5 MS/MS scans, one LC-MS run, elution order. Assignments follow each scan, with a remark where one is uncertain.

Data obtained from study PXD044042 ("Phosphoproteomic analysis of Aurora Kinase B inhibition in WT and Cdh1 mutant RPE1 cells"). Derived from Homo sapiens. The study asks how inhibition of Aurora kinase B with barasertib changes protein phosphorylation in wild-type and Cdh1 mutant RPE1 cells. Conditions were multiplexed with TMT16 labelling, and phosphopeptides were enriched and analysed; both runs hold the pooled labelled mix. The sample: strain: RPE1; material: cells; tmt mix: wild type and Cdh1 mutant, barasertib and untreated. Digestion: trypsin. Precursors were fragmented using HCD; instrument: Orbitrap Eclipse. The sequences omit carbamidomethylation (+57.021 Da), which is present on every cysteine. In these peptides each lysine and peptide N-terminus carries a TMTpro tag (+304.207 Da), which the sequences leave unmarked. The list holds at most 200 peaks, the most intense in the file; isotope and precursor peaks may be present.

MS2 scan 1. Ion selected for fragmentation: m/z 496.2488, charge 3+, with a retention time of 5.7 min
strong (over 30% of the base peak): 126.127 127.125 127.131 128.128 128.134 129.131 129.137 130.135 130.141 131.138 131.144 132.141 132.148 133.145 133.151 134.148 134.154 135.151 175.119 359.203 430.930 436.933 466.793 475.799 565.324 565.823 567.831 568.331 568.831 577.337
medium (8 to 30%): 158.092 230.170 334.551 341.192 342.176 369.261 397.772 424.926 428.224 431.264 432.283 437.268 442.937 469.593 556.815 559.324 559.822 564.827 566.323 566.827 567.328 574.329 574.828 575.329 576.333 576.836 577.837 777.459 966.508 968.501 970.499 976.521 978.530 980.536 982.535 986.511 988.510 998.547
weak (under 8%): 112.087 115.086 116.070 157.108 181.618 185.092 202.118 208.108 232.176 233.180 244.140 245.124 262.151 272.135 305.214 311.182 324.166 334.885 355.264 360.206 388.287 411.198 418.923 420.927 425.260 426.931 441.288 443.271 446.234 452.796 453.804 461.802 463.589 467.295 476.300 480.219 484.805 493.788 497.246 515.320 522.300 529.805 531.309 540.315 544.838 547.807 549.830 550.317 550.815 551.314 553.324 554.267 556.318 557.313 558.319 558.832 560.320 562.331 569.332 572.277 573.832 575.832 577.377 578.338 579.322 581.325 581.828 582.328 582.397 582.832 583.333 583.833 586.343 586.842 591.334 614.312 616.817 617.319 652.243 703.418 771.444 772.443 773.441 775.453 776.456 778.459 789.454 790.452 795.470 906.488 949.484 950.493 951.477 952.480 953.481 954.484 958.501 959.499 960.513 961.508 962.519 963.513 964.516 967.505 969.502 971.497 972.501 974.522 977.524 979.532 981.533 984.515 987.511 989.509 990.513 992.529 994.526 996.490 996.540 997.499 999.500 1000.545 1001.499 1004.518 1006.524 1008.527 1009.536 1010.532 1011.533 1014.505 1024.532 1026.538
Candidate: KGS(ph)S(ph)PSR
Certainty: confident
Fragment assignments: y1 (175.119), y2 (262.151), y3 (359.203), b1 2+ (369.261), b2 2+ (397.772), y1-H2O (157.108), y1-NH3 (158.092), y2-H2O (244.140), y2-NH3 (245.124), y3-H2O (341.192), y3-NH3 (342.176), y4-H3PO4 (428.224), y6-H3PO4 (652.243), b3-H3PO4 2+ (432.283), precursor-H3PO4 3+ (463.589), imm. R-NH3 (112.087), whole tag (305.214), reporter ion (126.127), reporter ion (127.125), reporter ion (127.131), reporter ion (128.128), reporter ion (128.134), reporter ion (129.131), reporter ion (129.137), reporter ion (130.135), reporter ion (130.141), reporter ion (131.138), reporter ion (131.144), reporter ion (132.141), reporter ion (132.148), reporter ion (133.145), reporter ion (133.151), reporter ion (134.148), reporter ion (134.154), reporter ion (135.151), y3 M+1 (360.206)

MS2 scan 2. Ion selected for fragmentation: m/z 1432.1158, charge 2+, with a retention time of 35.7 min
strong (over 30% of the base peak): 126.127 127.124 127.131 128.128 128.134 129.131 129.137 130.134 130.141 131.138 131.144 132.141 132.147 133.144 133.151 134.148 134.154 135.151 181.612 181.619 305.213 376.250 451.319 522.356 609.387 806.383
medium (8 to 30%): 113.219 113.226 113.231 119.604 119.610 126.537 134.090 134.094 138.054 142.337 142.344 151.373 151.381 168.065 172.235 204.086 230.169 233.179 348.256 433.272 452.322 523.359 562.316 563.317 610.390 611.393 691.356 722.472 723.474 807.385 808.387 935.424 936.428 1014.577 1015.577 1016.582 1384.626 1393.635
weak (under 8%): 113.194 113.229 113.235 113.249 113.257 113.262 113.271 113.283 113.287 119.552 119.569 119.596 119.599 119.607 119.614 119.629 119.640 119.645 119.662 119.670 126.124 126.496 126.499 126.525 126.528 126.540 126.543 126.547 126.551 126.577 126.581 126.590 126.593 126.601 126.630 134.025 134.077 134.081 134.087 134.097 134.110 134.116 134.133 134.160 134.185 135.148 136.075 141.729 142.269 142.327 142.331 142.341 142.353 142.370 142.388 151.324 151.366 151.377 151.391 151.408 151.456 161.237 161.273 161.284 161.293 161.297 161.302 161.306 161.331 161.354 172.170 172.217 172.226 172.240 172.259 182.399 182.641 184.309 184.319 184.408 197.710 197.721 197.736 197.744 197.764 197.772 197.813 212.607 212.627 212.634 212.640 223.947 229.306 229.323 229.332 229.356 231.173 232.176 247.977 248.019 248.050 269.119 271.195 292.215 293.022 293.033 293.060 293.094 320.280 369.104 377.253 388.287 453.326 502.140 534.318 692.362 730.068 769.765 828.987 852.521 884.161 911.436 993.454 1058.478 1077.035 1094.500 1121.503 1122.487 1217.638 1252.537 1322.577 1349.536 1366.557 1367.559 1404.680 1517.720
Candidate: AGEEDEGEEDS(ph)DSDYEISAK
Certainty: possible
Next best: AGEEDEGEEDSDS(ph)DYEISAK [unlikely]
Fragment assignments for the leading candidate: y1 (451.319), y2 (522.356), y3 (609.387), y4 (722.472), y6 (1014.577), b1 (376.250), b2 (433.272), b3 (562.316), b4 (691.356), b5 (806.383), b6 (935.424), a1 (348.256), a3 (534.318), imm. Y (136.075), whole tag (305.213), reporter ion (126.124), reporter ion (126.127), reporter ion (127.124), reporter ion (127.131), reporter ion (128.128), reporter ion (128.134), reporter ion (129.131), reporter ion (129.137), reporter ion (130.134), reporter ion (130.141), reporter ion (131.138), reporter ion (131.144), reporter ion (132.141), reporter ion (132.147), reporter ion (133.144), reporter ion (133.151), reporter ion (134.148), reporter ion (134.154), reporter ion (134.160), reporter ion (135.148), reporter ion (135.151), b1 M+1 (377.253), y1 M+1 (452.322), y1 M+2 (453.326), y2 M+1 (523.359), b3 M+1 (563.317), y3 M+1 (610.390), y3 M+2 (611.393), b4 M+1 (692.362), y4 M+1 (723.474), b5 M+1 (807.385), b5 M+2 (808.387), y6 M+1 (1015.577), y6 M+2 (1016.582)

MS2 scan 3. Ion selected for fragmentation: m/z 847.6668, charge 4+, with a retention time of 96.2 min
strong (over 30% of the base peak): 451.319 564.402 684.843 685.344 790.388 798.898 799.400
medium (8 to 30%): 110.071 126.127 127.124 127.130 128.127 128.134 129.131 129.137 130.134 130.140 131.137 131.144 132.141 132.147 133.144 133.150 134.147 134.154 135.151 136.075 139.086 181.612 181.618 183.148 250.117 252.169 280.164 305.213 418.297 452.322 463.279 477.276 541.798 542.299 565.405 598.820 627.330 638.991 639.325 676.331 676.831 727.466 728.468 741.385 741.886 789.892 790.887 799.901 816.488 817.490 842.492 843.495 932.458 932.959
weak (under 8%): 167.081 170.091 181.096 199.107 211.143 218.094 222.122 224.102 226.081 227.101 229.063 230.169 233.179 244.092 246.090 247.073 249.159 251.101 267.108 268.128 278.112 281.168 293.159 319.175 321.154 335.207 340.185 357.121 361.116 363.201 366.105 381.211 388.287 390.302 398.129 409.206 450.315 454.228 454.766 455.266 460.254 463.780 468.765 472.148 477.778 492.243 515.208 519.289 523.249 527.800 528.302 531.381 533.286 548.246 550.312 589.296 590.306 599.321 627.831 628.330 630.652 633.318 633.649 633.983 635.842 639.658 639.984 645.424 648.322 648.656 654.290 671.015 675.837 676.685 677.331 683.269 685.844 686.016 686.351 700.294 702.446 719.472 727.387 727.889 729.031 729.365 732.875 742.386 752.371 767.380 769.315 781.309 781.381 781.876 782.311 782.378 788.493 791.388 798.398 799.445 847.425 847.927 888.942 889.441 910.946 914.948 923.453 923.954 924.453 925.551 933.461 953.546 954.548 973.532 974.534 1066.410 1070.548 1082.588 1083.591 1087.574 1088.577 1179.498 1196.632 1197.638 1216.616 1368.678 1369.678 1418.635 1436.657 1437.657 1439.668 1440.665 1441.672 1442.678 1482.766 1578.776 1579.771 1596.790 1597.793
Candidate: LLNGNHENGDLDPTS(ph)PLENMDYIK
Certainty: likely
Next best: LLNGNHENGDLDPT(ph)SPLENMDYIK [unlikely]
Fragment assignments for the leading candidate: y1 (451.319), y2 (564.402), y3 (727.466), y4 (842.492), y5 (973.532), y6 (1087.574), y7 (1216.616), b1 (418.297), b2 (531.381), b3 (645.424), b4 (702.446), b5 (816.488), b6 (953.546), b6 2+ (477.276), b7 (1082.588), b7 2+ (541.798), b8 (1196.632), b8 2+ (598.820), b9 2+ (627.330), b10 (1368.678), b10 2+ (684.843), b11 2+ (741.385), b12 (1596.790), b12 2+ (798.898), y6-NH3 (1070.548), b6-NH3 2+ (468.765), b7-NH3 2+ (533.286), b8-NH3 2+ (590.306), b10-H2O 2+ (675.837), b10-NH3 2+ (676.331), b11-NH3 2+ (732.875), b12-H2O (1578.776), b12-NH3 (1579.771), b12-H2O 2+ (789.892), b12-NH3 2+ (790.388), b14-H2O 2+ (888.942), b15-H3PO4 2+ (932.458), a1 (390.302), a5 (788.493), a6 (925.551), internal PT-H2O (181.096), internal PL-CO (183.148), internal PT (199.107), internal PL (211.143), internal NM-CO (218.094), internal EN-H2O (226.081), internal EN (244.092), internal NM (246.090), internal MD (247.073), internal HE (267.108), internal PLE (340.185), internal NMD (361.116), internal PTS(ph) (366.105), internal PLEN (454.228), internal PLENMD (700.294), imm. H (110.071), imm. Y (136.075), whole tag (305.213), reporter ion (126.127), reporter ion (127.124), reporter ion (127.130), reporter ion (128.127), reporter ion (128.134), reporter ion (129.131), reporter ion (129.137), reporter ion (130.134), reporter ion (130.140), reporter ion (131.137), reporter ion (131.144), reporter ion (132.141), reporter ion (132.147), reporter ion (133.144), reporter ion (133.150), reporter ion (134.147), reporter ion (134.154), reporter ion (135.151), y1 M+1 (452.322), b6 2+ M+1 (477.778), b7 2+ M+1 (542.299), y2 M+1 (565.405), b8 2+ M+1 (599.321), b9 2+ M+1 (627.831), b9 2+ M+2 (628.330), b10-NH3 2+ M+1 (676.831), b10-NH3 2+ M+2 (677.331), b10 2+ M+1 (685.344), b10 2+ M+2 (685.844), b10 2+ M+3 (686.351), y3 M+1 (728.468), b11 2+ M+1 (741.886), b11 2+ M+2 (742.386), b12-NH3 2+ M+1 (790.887), b12-NH3 2+ M+2 (791.388), b12 2+ M+1 (799.400), b12 2+ M+2 (799.901), b5 M+1 (817.490), y4 M+1 (843.495), b14-H2O 2+ M+1 (889.441), b15-H3PO4 2+ M+1 (932.959), b15-H3PO4 2+ M+2 (933.461), b6 M+1 (954.548), y5 M+1 (974.534), b7 M+1 (1083.591), y6 M+1 (1088.577), b8 M+1 (1197.638), b10 M+1 (1369.678), b12 M+1 (1597.793)

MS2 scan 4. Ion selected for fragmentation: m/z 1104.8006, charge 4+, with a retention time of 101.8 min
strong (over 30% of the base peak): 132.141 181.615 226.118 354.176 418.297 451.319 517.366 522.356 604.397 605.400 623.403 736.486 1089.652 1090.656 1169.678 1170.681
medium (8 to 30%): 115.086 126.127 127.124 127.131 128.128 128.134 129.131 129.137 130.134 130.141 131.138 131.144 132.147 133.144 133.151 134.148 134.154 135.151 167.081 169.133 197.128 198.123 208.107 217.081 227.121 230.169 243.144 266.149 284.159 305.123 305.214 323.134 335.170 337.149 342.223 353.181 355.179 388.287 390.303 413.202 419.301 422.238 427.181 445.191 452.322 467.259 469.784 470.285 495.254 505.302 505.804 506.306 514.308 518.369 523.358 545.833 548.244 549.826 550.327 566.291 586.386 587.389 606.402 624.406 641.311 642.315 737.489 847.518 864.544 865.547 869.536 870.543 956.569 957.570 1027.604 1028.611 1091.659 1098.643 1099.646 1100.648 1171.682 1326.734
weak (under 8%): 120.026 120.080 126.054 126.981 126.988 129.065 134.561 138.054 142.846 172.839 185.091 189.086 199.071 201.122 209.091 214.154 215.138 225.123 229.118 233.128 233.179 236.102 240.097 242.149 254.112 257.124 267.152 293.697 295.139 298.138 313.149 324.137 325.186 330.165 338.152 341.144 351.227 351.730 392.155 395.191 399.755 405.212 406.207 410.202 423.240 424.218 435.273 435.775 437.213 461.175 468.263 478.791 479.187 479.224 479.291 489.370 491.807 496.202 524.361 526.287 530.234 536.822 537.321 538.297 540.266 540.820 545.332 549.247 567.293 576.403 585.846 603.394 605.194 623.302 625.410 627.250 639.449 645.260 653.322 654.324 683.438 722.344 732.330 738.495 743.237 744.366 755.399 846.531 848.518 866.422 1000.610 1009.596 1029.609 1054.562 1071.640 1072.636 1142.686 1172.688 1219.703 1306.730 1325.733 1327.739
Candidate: LVSPPASAAASS(ph)PSSS(ph)PSPQPVSELDLSSEPQQLTAK
Certainty: unlikely
Next best: LVSPPASAAASS(ph)PSSSPS(ph)PQPVSELDLSSEPQQLTAK [unlikely]; LVSPPASAAASSPSSS(ph)PS(ph)PQPVSELDLSSEPQQLTAK [unlikely]
Fragment assignments for the leading candidate: y1 (451.319), y2 (522.356), y3 (623.403), y4 (736.486), y5 (864.544), y7 (1089.652), y7 2+ (545.332), b1 (418.297), b2 (517.366), b3 (604.397), b6 (869.536), b7 (956.569), b8 (1027.604), b9 (1098.643), b10 (1169.678), y5-H2O (846.531), y5-NH3 (847.518), y7-H2O (1071.640), y7-NH3 2+ (536.822), b3-H2O (586.386), b4-H2O (683.438), b8-H2O (1009.596), b12-H3PO4 (1325.733), a1 (390.303), a2 (489.370), a3 (576.403), internal SP-H2O (167.081), internal PV-CO (169.133), internal SP (185.091), internal SE-CO (189.086), internal PV (197.128), internal PQ-CO (198.123), internal SE-H2O (199.071), internal LS (201.122), internal QL-CO (214.154), internal LT (215.138), internal SE (217.081), internal PQ (226.118), internal LD (229.118), internal QL (242.149), internal QQ (257.124), internal PPA (266.149), internal VSP (284.159), internal SPQ-H2O (295.139), internal SPQ (313.149), internal QPV (325.186), internal SEL (330.165), internal SPPA (353.181), internal PQQ (354.176), internal PSPQ (410.202), internal PVSE (413.202), internal PQPV (422.238), internal PPASA (424.218), internal SELD (445.191), internal PQQL (467.259), internal PPASAA (495.254), internal PVSEL (526.287), internal PVSELD (641.311), whole tag (305.214), reporter ion (126.127), reporter ion (127.124), reporter ion (127.131), reporter ion (128.128), reporter ion (128.134), reporter ion (129.131), reporter ion (129.137), reporter ion (130.134), reporter ion (130.141), reporter ion (131.138), reporter ion (131.144), reporter ion (132.141), reporter ion (132.147), reporter ion (133.144), reporter ion (133.151), reporter ion (134.148), reporter ion (134.154), reporter ion (135.151), internal PQ M+1 (227.121), internal PPA M+1 (267.152), internal PQQ M+1 (355.179), b1 M+1 (419.301), internal PQPV M+1 (423.240), y1 M+1 (452.322), internal PQQL M+1 (468.263), b2 M+1 (518.369), y2 M+1 (523.358), y2 M+2 (524.361), y7 2+ M+1 (545.833), b3-H2O M+1 (587.389), b3 M+1 (605.400), b3 M+2 (606.402), y3 M+1 (624.406), y3 M+2 (625.410), internal PVSELD M+1 (642.315), y4 M+1 (737.489), y4 M+2 (738.495), y5-NH3 M+1 (848.518), y5 M+1 (865.547), b7 M+1 (957.570), b8 M+1 (1028.611), b8 M+2 (1029.609), y7-H2O M+1 (1072.636), y7 M+1 (1090.656), y7 M+2 (1091.659), b9 M+1 (1099.646), b9 M+2 (1100.648), b10 M+1 (1170.681), b10 M+2 (1171.682), b10 M+3 (1172.688), b12-H3PO4 M+1 (1326.734), b12-H3PO4 M+2 (1327.739)

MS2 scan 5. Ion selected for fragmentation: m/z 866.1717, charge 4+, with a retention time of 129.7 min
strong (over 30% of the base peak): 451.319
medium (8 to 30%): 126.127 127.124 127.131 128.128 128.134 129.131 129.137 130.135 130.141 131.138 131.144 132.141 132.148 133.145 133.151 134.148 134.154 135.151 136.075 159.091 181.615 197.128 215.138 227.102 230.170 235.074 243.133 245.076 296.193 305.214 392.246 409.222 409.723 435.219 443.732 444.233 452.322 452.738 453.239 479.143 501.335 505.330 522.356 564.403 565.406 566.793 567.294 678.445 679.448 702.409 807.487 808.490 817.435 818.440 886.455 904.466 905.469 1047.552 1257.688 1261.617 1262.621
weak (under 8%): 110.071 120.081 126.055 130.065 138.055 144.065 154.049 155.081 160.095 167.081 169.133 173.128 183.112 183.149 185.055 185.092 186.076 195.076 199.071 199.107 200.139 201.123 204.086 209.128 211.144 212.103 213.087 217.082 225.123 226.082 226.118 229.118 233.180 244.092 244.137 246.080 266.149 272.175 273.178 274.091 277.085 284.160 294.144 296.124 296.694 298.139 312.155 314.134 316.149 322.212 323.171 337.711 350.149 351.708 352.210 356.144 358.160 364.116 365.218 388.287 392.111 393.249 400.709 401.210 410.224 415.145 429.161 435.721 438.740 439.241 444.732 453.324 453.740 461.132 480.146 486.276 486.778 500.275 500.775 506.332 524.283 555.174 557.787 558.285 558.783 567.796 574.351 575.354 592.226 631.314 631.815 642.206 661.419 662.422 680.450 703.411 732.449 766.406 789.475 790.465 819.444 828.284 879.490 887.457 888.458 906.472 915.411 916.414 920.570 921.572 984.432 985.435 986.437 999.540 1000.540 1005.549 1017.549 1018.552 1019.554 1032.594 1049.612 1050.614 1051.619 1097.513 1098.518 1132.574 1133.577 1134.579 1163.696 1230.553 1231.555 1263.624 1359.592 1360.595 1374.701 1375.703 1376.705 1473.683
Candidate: SIS(ph)QDSLDELSM(ox)EDYWIELENIK
Certainty: confident
Fragment assignments: y1 (451.319), y2 (564.403), y3 (678.445), y4 (807.487), y5 (920.570), y6 (1049.612), b1 (392.246), b2 (505.330), b5 (915.411), b8 (1230.553), b9 (1359.592), y3-NH3 (661.419), y4-H2O (789.475), y4-NH3 (790.465), y6-NH3 (1032.594), b3-H3PO4 (574.351), b4-H3PO4 (702.409), b5-H3PO4 (817.435), b6-H3PO4 (904.466), b6-H2O (984.432), b7-H3PO4 (1017.549), b7-H2O (1097.513), b8-H3PO4 (1132.574), b9-H3PO4 (1261.617), b10-H3PO4 (1374.701), internal DSL-H2O (298.139), internal DSL (316.149), internal LDE (358.160), internal SM(ox)E (364.116), internal M(ox)ED (392.111), internal SM(ox)ED (479.143), internal M(ox)EDY (555.174), imm. Y (136.075), imm. W (159.091), whole tag (305.214), reporter ion (126.127), reporter ion (127.124), reporter ion (127.131), reporter ion (128.128), reporter ion (128.134), reporter ion (129.131), reporter ion (129.137), reporter ion (130.135), reporter ion (130.141), reporter ion (131.138), reporter ion (131.144), reporter ion (132.141), reporter ion (132.148), reporter ion (133.145), reporter ion (133.151), reporter ion (134.148), reporter ion (134.154), reporter ion (135.151), imm. W M+1 (160.095), b1 M+1 (393.249), y1 M+1 (452.322), y1 M+2 (453.324), internal SM(ox)ED M+1 (480.146), b2 M+1 (506.332), y2 M+1 (565.406), b3-H3PO4 M+1 (575.354), y3 M+1 (679.448), y3 M+2 (680.450), b4-H3PO4 M+1 (703.411), y4 M+1 (808.490), b5-H3PO4 M+1 (818.440), b5-H3PO4 M+2 (819.444), b6-H3PO4 M+1 (905.469), b6-H3PO4 M+2 (906.472), b5 M+1 (916.414), y5 M+1 (921.572), b6-H2O M+1 (985.435), b6-H2O M+2 (986.437), b7-H3PO4 M+1 (1018.552), b7-H3PO4 M+2 (1019.554), y6 M+1 (1050.614), y6 M+2 (1051.619), b7-H2O M+1 (1098.518), b8-H3PO4 M+1 (1133.577), b8-H3PO4 M+2 (1134.579), b8 M+1 (1231.555), b9-H3PO4 M+1 (1262.621), b9-H3PO4 M+2 (1263.624), b9 M+1 (1360.595), b10-H3PO4 M+1 (1375.703), b10-H3PO4 M+2 (1376.705)